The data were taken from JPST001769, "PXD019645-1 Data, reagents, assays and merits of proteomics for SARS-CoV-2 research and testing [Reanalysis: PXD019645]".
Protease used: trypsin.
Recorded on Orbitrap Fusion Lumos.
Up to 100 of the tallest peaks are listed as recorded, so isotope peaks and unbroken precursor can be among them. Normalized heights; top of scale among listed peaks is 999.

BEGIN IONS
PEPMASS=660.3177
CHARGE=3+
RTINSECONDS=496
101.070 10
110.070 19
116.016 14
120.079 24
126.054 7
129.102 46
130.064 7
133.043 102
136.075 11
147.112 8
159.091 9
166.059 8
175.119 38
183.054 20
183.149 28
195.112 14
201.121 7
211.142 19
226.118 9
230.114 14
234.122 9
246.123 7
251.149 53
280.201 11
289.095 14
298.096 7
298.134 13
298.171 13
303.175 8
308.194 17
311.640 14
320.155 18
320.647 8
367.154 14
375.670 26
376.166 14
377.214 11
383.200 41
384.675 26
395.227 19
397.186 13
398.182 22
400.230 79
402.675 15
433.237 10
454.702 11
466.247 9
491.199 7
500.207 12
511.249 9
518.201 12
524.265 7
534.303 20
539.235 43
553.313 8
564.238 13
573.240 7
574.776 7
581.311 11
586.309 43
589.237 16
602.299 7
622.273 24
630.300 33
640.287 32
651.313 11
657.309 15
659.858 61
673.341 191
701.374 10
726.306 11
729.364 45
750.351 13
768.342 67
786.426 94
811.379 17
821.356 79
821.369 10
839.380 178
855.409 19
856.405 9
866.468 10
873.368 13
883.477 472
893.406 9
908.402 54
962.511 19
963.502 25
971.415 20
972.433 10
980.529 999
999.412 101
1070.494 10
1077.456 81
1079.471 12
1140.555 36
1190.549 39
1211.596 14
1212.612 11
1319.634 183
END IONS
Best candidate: LHC[Carbamidomethyl]QTQAC[Carbamidomethyl]PPLSWPQR, 99%
Chemical formula: C85H131N27O24S2
Error: +0.6 ppm
Backbone bonds with an ion: 13 of 15
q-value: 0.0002
Neutral mass: 1977.931 Da
Marked peaks: Q immonium = 101.070, H immonium = 110.070, C(cam) immonium = 133.043, W immonium = 159.091, y1 = 175.119, internal PL-CO = 183.149, internal PP = 195.112, internal LS = 201.121, internal PL = 211.142, internal PQ = 226.118, internal QT = 230.114, b2 = 251.149, internal C[Carbamidomethyl]Q = 289.095, internal HC[Carbamidomethyl] = 298.096, y2 = 303.175, internal PPL = 308.194, b5-H2O^2+ = 311.640, b5^2+ = 320.647, b6-H2O^2+ = 375.670, b6-NH3^2+ = 376.166, y3-NH3 = 383.200, b6^2+ = 384.675, internal PPLS = 395.227, y3 = 400.230, y7-H2O^2+ = 433.237, b8-H2O^2+ = 491.199, b8^2+ = 500.207, internal C[Carbamidomethyl]QTQ = 518.201, b4 = 539.235, internal PPLSW = 581.311, y4 = 586.309, b5-H2O = 622.273, b5 = 640.287, y5 = 673.341, b6 = 768.342, y6 = 786.426, b7-H2O = 821.369, b7 = 839.380, y7 = 883.477, y8-H2O = 962.511, y8-NH3 = 963.502, a8 = 971.415, y8 = 980.529, b8 = 999.412, y9 = 1140.555, y10 = 1211.596